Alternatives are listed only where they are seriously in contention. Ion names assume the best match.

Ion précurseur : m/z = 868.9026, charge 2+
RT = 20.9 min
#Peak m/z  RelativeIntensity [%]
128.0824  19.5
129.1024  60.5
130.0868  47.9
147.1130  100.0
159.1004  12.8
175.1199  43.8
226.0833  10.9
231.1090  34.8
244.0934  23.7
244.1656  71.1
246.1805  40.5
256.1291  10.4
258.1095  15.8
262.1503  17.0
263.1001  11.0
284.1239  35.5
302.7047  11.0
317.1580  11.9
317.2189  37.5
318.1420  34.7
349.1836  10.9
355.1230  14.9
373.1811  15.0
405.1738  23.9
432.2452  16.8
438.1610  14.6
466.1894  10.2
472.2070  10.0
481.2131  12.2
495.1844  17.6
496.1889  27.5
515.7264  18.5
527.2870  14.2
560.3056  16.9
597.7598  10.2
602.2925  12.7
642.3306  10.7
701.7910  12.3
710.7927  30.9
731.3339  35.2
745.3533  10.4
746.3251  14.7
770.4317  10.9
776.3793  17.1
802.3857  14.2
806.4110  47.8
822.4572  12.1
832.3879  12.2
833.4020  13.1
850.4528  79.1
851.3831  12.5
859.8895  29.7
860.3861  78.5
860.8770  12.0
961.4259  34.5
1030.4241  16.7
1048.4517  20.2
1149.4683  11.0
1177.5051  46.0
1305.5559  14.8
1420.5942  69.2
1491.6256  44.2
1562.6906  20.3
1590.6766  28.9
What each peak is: y1 at 147.11; b8 at 860.39; b13 at 1420.59; y1-H2O at 129.10; y1-NH3 at 130.09; b11 at 1177.51; b14 at 1491.63; y2 at 246.18; y3 at 317.22; b7 at 731.33; b9 at 961.43; b13²⁺ at 710.79; parent-H2O²⁺ at 859.89; b15 at 1590.68; int. QD at 244.09; y15-H2O at 1562.69; b10 at 1048.45; b10-H2O²⁺ at 515.73; y7 at 776.38; y5 at 560.31; y4 at 432.25; b10-H2O at 1030.42; int. EQ at 258.11; b3 at 373.18; b12 at 1305.56; b14²⁺ at 746.33; b6 at 602.29; b13-H2O²⁺ at 701.79; b9²⁺ at 481.21; b9-H2O²⁺ at 472.21
Assignment: RSETGAEETSEQDAVK
Probability correct: 99%
Chemical formula: C68H113N21O32
Theoretical neutral mass: 1735.7861 Da
Error: +2.6 ppm
Matched intensity: 57%
Backbone bonds with an ion: 11 of 15
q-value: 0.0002
Protein: RutC family protein C23G10.2 (C23G10.2, Q10121)
Residues: 13-28
Species: Caenorhabditis elegans
Neutral mass: 1735.791 Da

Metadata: Species listed for the study: Caenorhabditis elegans and Homo sapiens. Protease used: trypsin. Recorded with HCD fragmentation (instrument: Q Exactive HF).